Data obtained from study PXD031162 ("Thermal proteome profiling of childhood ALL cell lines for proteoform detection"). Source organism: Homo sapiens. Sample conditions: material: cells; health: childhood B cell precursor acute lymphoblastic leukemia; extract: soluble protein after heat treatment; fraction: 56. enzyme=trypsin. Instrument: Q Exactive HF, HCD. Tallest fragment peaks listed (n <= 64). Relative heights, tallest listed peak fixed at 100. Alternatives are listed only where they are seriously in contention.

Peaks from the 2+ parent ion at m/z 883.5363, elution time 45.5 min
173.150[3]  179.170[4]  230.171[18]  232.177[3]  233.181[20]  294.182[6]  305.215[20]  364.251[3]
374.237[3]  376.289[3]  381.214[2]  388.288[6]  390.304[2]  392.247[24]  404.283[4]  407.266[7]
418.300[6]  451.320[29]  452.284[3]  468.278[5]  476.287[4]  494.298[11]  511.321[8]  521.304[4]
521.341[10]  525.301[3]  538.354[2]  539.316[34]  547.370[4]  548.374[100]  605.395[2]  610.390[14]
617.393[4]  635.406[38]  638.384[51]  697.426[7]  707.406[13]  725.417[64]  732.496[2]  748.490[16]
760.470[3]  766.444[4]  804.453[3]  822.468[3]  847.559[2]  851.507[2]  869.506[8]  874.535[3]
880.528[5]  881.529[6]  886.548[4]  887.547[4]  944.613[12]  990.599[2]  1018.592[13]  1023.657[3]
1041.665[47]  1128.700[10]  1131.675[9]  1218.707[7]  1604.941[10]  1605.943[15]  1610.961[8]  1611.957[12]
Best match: [TMTpro]-SFVSPPVLSPK[TMTpro]
Reliability: 0.90
Competing matches: none in contention
Theoretical neutral mass: 1765.0635 Da; Mass error: -3.1 ppm; Intensity explained: 77%; Cleavages seen: 10 of 10; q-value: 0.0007; Protein: N-alpha-acetyltransferase 35, NatC auxiliary subunit (NAA35, Q5VZE5); Residues the ladder does not order: none
Annotated peaks: internal PPV at 294.182; cleaved tag at 305.215; a1 at 364.251; internal VSPP at 381.214; b1 at 392.247; internal PPVL at 407.266; y1 at 451.320; internal PPVLS at 494.298; a2 at 511.321; b2-H2O at 521.304; y7++ at 521.341; b2 at 539.316; y2 at 548.374; a3 at 610.390; y3-H2O at 617.393; y3 at 635.406; b3 at 638.384; a4 at 697.426; b4-H2O at 707.406; b4 at 725.417; y4 at 748.490; b5-H2O at 804.453; b5 at 822.468; y5 at 847.559; parent-H2O++ at 874.535; y6 at 944.613; a7 at 990.599; b7 at 1018.592; y7-H2O at 1023.657; y7 at 1041.665; y8 at 1128.700; b8 at 1131.675; b9 at 1218.707